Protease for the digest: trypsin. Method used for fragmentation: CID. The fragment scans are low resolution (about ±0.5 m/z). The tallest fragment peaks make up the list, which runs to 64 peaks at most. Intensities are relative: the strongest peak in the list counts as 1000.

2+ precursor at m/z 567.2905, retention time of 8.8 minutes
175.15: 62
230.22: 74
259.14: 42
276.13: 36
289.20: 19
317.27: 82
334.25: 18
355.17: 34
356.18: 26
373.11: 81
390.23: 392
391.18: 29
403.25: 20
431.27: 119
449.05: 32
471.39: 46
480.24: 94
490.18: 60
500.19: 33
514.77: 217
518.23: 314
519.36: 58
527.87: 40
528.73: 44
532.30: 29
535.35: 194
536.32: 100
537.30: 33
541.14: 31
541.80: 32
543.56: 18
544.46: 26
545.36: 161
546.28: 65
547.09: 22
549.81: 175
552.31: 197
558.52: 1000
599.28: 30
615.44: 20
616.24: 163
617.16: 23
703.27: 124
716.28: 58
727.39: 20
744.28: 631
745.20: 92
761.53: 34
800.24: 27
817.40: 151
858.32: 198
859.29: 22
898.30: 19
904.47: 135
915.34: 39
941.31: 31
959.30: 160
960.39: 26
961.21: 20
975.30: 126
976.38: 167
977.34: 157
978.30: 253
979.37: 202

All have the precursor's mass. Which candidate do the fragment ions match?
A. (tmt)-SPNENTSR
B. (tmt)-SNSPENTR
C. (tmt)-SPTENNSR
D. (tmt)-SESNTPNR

It is B, (tmt)-SNSPENTR.

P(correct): 99%
Ions assigned: 175.15: y1, 276.13: y2, 390.23: y3, 616.24: y5, 703.27: y6, 817.40: y7, 317.27: b1, 431.27: b2, 518.23: b3, 744.28: b5, 858.32: b6, 959.30: b7, 259.14: y2-NH3, 373.11: y3-NH3, 599.28: y5-NH3, 800.24: y7-NH3, 500.19: b3-H2O, 727.39: b5-NH3, 941.31: b7-H2O, 289.20: a1, 403.25: a2, 490.18: a3, 716.28: a5, 558.52: precursor-H2O++, 391.18: y3 13C, 617.16: y5 13C, 745.20: b5 13C, 859.29: b6 13C, 960.39: b7 13C